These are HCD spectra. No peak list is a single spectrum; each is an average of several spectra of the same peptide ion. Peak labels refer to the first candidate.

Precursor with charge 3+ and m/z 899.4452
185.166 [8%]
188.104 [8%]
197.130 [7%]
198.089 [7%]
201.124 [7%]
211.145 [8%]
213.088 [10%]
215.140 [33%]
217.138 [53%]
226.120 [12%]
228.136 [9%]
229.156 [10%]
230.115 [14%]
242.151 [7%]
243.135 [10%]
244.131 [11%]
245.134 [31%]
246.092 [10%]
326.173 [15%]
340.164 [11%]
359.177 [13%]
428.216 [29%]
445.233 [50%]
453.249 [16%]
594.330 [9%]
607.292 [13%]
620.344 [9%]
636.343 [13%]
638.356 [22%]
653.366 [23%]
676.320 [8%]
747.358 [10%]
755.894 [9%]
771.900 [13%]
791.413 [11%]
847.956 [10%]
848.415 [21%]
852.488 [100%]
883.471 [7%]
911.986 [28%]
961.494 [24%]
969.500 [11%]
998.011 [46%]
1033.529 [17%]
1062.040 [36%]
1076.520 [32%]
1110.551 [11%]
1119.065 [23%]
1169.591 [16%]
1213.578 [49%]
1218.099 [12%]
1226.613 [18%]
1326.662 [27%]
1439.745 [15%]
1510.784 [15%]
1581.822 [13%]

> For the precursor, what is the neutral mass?
2695.314 Da = 3 × (m/z − 1.00728).

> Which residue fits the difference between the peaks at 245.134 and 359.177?
The gap is 114.043, which matches asparagine (N), residue mass 114.043.

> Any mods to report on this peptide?
None.

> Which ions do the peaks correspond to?
197.130 int IT-H2O
215.140 int IT
217.138 a2
242.151 int GAL
245.134 b2
246.092 int MN
359.177 b3
607.292 y10 2+
676.320 y5
747.358 y6
755.894 y13 2+
791.413 y14 2+
847.956 y15 2+
883.471 y16 2+
911.986 y17 2+
961.494 y8
969.500 y18 2+
998.011 y19 2+
1033.529 y20 2+
1062.040 y21 2+
1076.520 y9
1110.551 y22-NH3 2+
1119.065 y22 2+
1169.591 y23 2+
1213.578 y10
1218.099 y24-NH3 2+
1226.613 y24 2+
1326.662 y11
1439.745 y12
1510.784 y13
1581.822 y14

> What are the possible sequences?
{"IMNTNGAGDGALAALLHDITANSYHR": "99%"}

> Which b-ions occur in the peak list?
b2 and b3.

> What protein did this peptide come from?
Guanosine-inosine kinase (gsk, P0AEW6), residues 350 to 375.

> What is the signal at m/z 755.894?
The m/z 755.894 peak is y13 2+, meaning the last 13 residues (ALLHDITANSYHR), charge 2+.

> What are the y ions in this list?
y5, y6, y8, y9, y10, y11, y12, y13, y14, y15, y16, y17, y18, y19, y20, y21, y22, y23 and y24.